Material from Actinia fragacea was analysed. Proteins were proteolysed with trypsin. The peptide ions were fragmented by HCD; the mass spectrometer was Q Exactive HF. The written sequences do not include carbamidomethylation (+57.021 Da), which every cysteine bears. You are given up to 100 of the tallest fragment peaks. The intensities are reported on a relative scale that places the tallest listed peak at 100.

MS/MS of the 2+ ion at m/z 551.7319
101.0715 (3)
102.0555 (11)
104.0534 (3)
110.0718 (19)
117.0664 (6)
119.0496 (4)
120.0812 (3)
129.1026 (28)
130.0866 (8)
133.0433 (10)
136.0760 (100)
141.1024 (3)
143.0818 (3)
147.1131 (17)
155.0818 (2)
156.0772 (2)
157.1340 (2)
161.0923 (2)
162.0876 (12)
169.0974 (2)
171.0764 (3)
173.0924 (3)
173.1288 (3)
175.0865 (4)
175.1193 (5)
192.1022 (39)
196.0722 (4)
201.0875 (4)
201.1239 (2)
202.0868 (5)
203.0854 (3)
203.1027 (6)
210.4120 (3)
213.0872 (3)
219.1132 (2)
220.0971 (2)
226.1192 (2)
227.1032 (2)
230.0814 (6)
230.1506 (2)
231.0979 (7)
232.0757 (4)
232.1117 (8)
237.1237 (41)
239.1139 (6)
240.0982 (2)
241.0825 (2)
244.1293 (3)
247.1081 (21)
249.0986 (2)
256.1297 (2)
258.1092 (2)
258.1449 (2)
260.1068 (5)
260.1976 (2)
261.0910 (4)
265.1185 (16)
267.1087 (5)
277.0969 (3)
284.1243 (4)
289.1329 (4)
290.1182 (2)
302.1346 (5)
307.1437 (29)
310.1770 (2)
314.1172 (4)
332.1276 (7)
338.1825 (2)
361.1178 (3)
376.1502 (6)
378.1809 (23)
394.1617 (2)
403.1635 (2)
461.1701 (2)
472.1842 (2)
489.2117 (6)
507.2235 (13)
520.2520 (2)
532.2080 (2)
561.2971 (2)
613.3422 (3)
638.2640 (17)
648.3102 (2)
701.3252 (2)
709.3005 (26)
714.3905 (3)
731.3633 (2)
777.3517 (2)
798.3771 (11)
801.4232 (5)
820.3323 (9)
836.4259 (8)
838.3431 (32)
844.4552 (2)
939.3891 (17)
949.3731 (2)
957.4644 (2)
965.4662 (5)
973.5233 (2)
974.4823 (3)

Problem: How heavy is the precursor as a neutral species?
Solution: 1101.449 Da, which is the difference m/z − 1.00728 multiplied by 2.

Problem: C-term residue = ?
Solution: K = lysine.

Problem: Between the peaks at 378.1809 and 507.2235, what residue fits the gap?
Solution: Measured gap 129.0426 versus residue mass 129.0426: a match to glutamate (E).

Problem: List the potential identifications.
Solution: YTEAMEACK - high, 99%

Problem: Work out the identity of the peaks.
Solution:
| m/z | ion |
|---|---|
| 102.0555 | imm E |
| 104.0534 | imm M |
| 129.1026 | y(1)-H2O+ |
| 130.0866 | y(1)-NH3+ |
| 133.0433 | imm C(cam) |
| 136.0760 | imm Y |
| 147.1131 | y(1)+ |
| 173.0924 | internal-EA-CO |
| 201.0875 | internal-EA |
| 203.0854 | internal-AM |
| 203.1027 | internal-TE-CO |
| 213.0872 | internal-TE-H2O |
| 231.0979 | internal-TE |
| 232.0757 | internal-AC |
| 237.1237 | a(2)+ |
| 247.1081 | b(2)-H2O+ |
| 261.0910 | internal-ME |
| 265.1185 | b(2)+ |
| 284.1243 | internal-TEA-H2O |
| 289.1329 | y(2)-H2O+ |
| 290.1182 | y(2)-NH3+ |
| 302.1346 | internal-TEA |
| 307.1437 | y(2)+ |
| 314.1172 | internal-EAM-H2O |
| 332.1276 | internal-EAM |
| 361.1178 | internal-EAC |
| 376.1502 | b(3)-H2O+ |
| 378.1809 | y(3)+ |
| 394.1617 | b(3)+ |
| 403.1635 | internal-AMEA |
| 461.1701 | internal-EAME |
| 489.2117 | y(4)-H2O+ |
| 507.2235 | y(4)+ |
| 638.2640 | y(5)+ |
| 709.3005 | y(6)+ |
| 820.3323 | y(7)-H2O+ |
| 838.3431 | y(7)+ |
| 939.3891 | y(8)+ |

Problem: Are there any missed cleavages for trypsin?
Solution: Missed sites: 0.